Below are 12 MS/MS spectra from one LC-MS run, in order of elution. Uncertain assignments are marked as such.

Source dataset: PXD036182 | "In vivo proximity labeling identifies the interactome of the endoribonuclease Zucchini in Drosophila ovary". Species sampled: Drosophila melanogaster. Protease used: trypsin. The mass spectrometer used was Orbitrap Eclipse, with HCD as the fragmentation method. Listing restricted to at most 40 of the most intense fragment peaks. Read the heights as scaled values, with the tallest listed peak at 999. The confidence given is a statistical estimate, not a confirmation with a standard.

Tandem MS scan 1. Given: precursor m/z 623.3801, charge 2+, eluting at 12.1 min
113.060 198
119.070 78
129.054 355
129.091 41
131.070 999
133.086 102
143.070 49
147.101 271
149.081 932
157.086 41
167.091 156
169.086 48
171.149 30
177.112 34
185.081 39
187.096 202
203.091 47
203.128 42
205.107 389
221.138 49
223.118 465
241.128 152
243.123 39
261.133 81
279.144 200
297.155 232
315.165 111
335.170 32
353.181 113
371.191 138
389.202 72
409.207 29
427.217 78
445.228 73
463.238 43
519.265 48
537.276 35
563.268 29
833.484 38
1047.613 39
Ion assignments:
y(8)	833.484
y(10)	1047.613
a(2)	171.149
Candidate: VVTITGTRGTLK
Confidence: 60%
Close rivals: none of these (confidence 40%)
Neutral mass: 1244.746 Da

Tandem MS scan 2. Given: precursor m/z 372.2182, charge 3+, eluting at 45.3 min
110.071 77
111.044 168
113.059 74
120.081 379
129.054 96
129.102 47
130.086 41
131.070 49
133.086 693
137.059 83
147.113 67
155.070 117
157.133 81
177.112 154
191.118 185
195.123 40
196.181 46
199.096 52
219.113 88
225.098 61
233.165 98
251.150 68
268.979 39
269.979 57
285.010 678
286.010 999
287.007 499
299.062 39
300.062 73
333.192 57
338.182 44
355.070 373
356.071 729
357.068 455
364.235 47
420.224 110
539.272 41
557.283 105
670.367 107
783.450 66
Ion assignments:
y(1)	147.113
y(2)	333.192
y(3)	420.224
y(4)	557.283
y(5)	670.367
y(6)	783.450
y(1)-H2O	129.102
y(1)-NH3	130.086
y(4)-H2O	539.272
a(2)	157.133
imm H	110.071
imm F	120.081
Candidate: LAFLLHSWK
Confidence: 99%
Mods: none; Mass error: -0.7 ppm; Intensity explained: 16%; Bond coverage: 6 of 8; Source protein: Cysteine--tRNA ligase, cytoplasmic (CysRS, Q7KN90); Location: 423-431; Neutral mass: 1113.633 Da; Order taken from the database: L1-F3

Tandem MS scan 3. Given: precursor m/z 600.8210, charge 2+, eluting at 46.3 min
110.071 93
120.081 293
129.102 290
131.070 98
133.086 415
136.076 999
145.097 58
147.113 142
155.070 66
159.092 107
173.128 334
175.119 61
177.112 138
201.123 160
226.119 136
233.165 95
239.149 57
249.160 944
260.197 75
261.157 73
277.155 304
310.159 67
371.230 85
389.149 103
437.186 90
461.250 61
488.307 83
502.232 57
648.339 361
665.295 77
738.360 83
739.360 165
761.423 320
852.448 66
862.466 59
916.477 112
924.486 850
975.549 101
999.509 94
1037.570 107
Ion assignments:
y(1)	147.113
y(2)	260.197
y(4)	488.307
y(5)	648.339
y(6)	761.423
y(7)	924.486
y(8)	1037.570
b(2)	277.155
y(1)-H2O	129.102
y(3)-H2O	371.230
a(2)	249.160
internal C[+57.0215]VE	389.149
internal YLC[+57.0215]	437.186
internal LC[+57.0215]VE	502.232
imm Y	136.076
Candidate: YLYLC[+57.0215]VELK
Confidence: 99%
Mods: carbamidomethylation on C5; Mass error: +1.2 ppm; Intensity explained: 61%; Bond coverage: 7 of 8; Source protein: Eukaryotic translation initiation factor 3 subunit A (eIF3a, Q9VN25); Location: 56-64; Neutral mass: 1199.627 Da; Order taken from the database: V6-E7

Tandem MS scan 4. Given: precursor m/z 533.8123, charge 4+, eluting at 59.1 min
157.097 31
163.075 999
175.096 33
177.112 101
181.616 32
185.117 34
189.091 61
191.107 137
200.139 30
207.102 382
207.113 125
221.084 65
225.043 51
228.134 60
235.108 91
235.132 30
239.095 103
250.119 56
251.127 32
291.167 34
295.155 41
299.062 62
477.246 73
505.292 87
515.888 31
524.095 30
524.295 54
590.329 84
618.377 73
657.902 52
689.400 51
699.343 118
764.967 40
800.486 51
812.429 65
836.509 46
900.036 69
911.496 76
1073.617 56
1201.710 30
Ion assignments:
y(4)	505.292
y(5)	618.377
y(9)	1073.617
y(10)	1201.710
y(11)^2+	657.902
y(13)^2+	764.967
y(14)^2+	800.486
y(17)^2+	900.036
b(2)	235.108
a(2)	207.113
Candidate: YAVGAAATILKVDQIIMAKR
Confidence: 90%
Mods: none; Mass error: +0.6 ppm; Intensity explained: 18%; Bond coverage: 9 of 19; Source protein: T-complex protein 1 subunit theta (CCT8, Q7K3J0); Location: 511-530; Neutral mass: 2131.220 Da; Order taken from the database: Y1-A2, G4-A6, T8-I9, V12-I15, M17-R20

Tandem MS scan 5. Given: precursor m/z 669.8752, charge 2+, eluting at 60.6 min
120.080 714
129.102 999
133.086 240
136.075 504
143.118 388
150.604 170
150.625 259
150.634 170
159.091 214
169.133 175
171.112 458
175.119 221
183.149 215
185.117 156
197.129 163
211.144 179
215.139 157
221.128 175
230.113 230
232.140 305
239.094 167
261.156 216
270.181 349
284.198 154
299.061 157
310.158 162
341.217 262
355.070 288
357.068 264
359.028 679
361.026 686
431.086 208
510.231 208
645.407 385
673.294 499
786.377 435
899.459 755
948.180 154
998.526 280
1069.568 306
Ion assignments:
y(1)	175.119
y(2)	232.140
y(4)	510.231
y(5)	673.294
y(6)	786.377
y(7)	899.459
y(8)	998.526
y(9)	1069.568
b(2)	171.112
b(3)	270.181
b(4)	341.217
a(2)	143.118
internal LVA	284.198
imm Y	136.075
Candidate: GLVAVLLYYDGR
Confidence: 99%
Mods: none; Mass error: +1.1 ppm; Intensity explained: 40%; Bond coverage: 9 of 11; Source protein: Nuclear pore complex protein Nup205 (Nup205, Q8IQV9); Location: 145-156; Neutral mass: 1337.736 Da; Order taken from the database: G1-L2, Y9-D10

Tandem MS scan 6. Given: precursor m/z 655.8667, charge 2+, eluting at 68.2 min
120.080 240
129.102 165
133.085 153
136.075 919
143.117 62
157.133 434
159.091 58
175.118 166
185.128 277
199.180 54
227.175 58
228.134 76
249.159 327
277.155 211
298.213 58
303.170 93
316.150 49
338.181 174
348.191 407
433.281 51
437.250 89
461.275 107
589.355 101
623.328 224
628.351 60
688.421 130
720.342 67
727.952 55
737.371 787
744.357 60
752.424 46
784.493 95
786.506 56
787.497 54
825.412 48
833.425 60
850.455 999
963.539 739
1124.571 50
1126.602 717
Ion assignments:
y(1)	175.118
y(2)	338.181
y(3)	437.250
y(4)	623.328
y(5)	737.371
y(6)	850.455
y(7)	963.539
y(8)	1126.602
b(2)	185.128
b(3)	348.191
b(4)	461.275
y(5)-NH3	720.342
y(6)-NH3	833.425
a(2)	157.133
a(4)	433.281
internal LL-CO	199.180
internal LL	227.175
internal LN	228.134
internal LY-CO	249.159
internal LY	277.155
imm Y	136.075
imm W	159.091
Candidate: ALYLLNWVYR
Confidence: 99%
Mods: none; Mass error: +0.4 ppm; Intensity explained: 82%; Bond coverage: 8 of 9; Source protein: ER lumen protein-retaining receptor (KdelR, O76767); Location: 160-169; Neutral mass: 1309.719 Da; Order taken from the database: A1-L2

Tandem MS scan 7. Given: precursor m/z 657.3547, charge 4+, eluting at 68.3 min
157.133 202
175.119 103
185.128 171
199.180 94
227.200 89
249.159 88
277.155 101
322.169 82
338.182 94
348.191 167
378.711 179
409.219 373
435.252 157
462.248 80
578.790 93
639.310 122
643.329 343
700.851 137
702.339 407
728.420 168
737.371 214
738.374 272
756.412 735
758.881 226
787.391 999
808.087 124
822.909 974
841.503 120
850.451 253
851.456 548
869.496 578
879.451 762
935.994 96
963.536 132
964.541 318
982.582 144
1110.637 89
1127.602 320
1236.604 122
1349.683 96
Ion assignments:
y(1)	175.119
y(3)	409.219
y(11)^2+	702.339
y(12)^2+	758.881
y(13)^2+	787.391
y(14)^2+	822.909
y(15)^2+	879.451
y(16)^2+	935.994
b(5)	643.329
b(5)^2+	322.169
b(6)	756.412
b(6)^2+	378.711
b(7)	869.496
b(7)^2+	435.252
b(8)	982.582
b(10)	1110.637
a(6)	728.420
a(7)	841.503
Candidate: NFRPQIIIAGISC[+57.0215]YSRLLDYAR
Confidence: 90%
Mods: carbamidomethylation on C13; Mass error: +1.8 ppm; Intensity explained: 63%; Bond coverage: 9 of 21; Source protein: Serine hydroxymethyltransferase (Shmt, Q9W457); Location: 247-268; Neutral mass: 2625.390 Da; Order taken from the database: N1-Q5, S12-D19, Y20-A21
Probably co-isolated: ALYLLNWVYR, charge 2, m/z 655.87; its peaks: b(2) 185.128, y(2) 338.182, b(3) 348.191, y(5) 737.371, y(6) 850.451, y(7) 963.536

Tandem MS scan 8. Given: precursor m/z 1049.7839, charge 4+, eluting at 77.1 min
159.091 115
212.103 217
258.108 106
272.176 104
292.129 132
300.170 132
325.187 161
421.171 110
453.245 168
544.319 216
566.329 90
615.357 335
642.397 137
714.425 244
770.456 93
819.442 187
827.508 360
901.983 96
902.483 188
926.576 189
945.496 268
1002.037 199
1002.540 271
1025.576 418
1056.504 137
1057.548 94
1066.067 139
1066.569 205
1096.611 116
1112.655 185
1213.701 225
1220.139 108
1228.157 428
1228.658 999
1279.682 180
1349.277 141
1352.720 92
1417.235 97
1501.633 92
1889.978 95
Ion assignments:
y(5)	544.319
y(6)	615.357
y(7)	714.425
y(8)	827.508
y(9)	926.576
y(10)	1112.655
y(11)	1213.701
y(17)^2+	901.983
y(18)	1889.978
y(18)^2+	945.496
y(19)^2+	1002.037
y(20)^2+	1066.067
y(23)^2+	1228.157
b(2)	300.170
y(20)-NH3^2+	1057.548
b(9)-NH3	1056.504
a(2)	272.176
internal PN	212.103
internal QE	258.108
internal YQ	292.129
internal PNL	325.187
internal YQE	421.171
internal PNLQ	453.245
internal PNLQL	566.329
imm W	159.091
y(17)^2+ isotope	902.483
y(19)^2+ isotope	1002.540
y(20)^2+ isotope	1066.569
y(23)^2+ isotope	1228.658
Candidate: IWNTETNTLYQEFTPNLQLSGSC[+57.0215]TALTWVLVAGSRPK
Confidence: 90%
Mods: carbamidomethylation on C23; Mass error: +0.4 ppm; Intensity explained: 79%; Bond coverage: 13 of 36; Source protein: RE25260p (CG2396, Q8SXT6); Location: 30-66; Neutral mass: 4195.106 Da; Order taken from the database: I1-W2, N3-T14, P15-L17, G21-L26, G33-K37

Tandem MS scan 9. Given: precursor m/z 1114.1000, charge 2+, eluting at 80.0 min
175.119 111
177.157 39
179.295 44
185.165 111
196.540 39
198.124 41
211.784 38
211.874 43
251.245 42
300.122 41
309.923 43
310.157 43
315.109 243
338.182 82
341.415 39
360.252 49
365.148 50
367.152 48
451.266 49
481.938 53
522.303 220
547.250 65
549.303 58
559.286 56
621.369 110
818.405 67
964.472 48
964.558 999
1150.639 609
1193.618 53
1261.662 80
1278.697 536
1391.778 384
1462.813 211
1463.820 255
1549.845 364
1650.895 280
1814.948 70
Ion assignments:
y(1)	175.119
y(2)	338.182
y(3)	451.266
y(4)	522.303
y(5)	621.369
y(8)	964.558
y(9)	1150.639
y(10)	1278.697
y(11)	1391.778
y(12)	1462.813
y(13)	1549.845
y(14)	1650.895
y(10)-NH3	1261.662
b(6)-H2O	559.286
b(9)-H2O	818.405
a(2)	185.165
internal GGSY	365.148
y(12) isotope	1463.820
Candidate: IVGGSYTSALQWPFVVAIYR
Confidence: 99%
Mods: none; Mass error: +0.8 ppm; Intensity explained: 80%; Bond coverage: 12 of 19; Source protein: Serine protease ndl (ndl, P98159); Location: 1145-1164; Neutral mass: 2226.185 Da; Order taken from the database: I1-Y6, P13-V15

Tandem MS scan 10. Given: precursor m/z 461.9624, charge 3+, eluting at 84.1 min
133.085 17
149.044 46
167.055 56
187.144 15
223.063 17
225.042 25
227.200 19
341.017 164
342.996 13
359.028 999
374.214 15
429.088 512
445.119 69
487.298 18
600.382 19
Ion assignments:
y(3)	374.214
y(4)	487.298
y(5)	600.382
a(2)	187.144
Candidate: TIIFPLVILAQR
Confidence: 90%
Mods: none; Mass error: +0.3 ppm; Intensity explained: 3%; Bond coverage: 3 of 11; Source protein: BcDNA.GH02220 (OXA1L, Q9Y171); Location: 165-176; Neutral mass: 1382.865 Da; Order taken from the database: T1-V7, A10-R12

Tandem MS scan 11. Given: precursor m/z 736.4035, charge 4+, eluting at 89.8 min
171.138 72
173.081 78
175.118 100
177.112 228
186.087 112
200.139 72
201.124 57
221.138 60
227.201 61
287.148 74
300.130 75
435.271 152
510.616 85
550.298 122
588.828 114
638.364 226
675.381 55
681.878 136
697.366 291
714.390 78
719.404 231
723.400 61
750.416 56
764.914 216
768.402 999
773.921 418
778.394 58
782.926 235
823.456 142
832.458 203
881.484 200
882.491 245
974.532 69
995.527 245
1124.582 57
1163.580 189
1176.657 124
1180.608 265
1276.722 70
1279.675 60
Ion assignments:
y(1)	175.118
y(3)	435.271
y(4)	550.298
y(5)	697.366
y(6)	768.402
y(7)	881.484
y(8)	995.527
y(10)	1180.608
y(11)	1279.675
b(10)	1176.657
b(10)^2+	588.828
b(11)^2+	638.364
b(12)^2+	681.878
b(14)^2+	782.926
b(15)^2+	832.458
b(18)^2+	974.532
y(10)-NH3	1163.580
b(13)-H2O^2+	723.400
b(14)-H2O^2+	773.921
b(15)-H2O^2+	823.456
internal GQ	186.087
internal TV	201.124
internal GQN	300.130
Candidate: KQDLFRVFAAVSTTVVGQNIAFDFLR
Confidence: 99%
Mods: none; Mass error: +1.2 ppm; Intensity explained: 72%; Bond coverage: 13 of 25; Source protein: Aminopeptidase (superdeath, Q7KRW4); Location: 891-916; Neutral mass: 2941.585 Da; Order taken from the database: K1-A10, G17-Q18, F24-L25

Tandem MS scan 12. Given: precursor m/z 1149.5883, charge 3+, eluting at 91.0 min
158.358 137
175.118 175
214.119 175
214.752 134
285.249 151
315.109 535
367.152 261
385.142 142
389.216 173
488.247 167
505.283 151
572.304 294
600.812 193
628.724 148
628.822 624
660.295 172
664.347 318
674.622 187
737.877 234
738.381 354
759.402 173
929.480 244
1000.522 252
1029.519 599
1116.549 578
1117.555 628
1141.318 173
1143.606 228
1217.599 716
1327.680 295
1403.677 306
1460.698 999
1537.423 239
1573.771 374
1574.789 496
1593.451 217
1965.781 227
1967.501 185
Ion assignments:
y(1)	175.118
y(3)	389.216
y(9)	1029.519
y(10)	1116.549
y(11)	1217.599
y(12)	1403.677
y(13)	1460.698
y(14)	1573.771
b(8)	929.480
b(9)	1000.522
b(14)	1327.680
internal AAA	214.119
internal PQYV	488.247
y(10) isotope	1117.555
Candidate: WPQYVAALAAAGGAFAAGTVLGWTSPAETEIVDR
Confidence: 90%
Mods: none; Mass error: +3.6 ppm; Intensity explained: 49%; Bond coverage: 11 of 33; Source protein: HL01062p (nebu, Q9VU17); Location: 81-114; Neutral mass: 3445.743 Da; Order taken from the database: W1-L8, A10-A14, F15-V20, P26-I31, V32-D33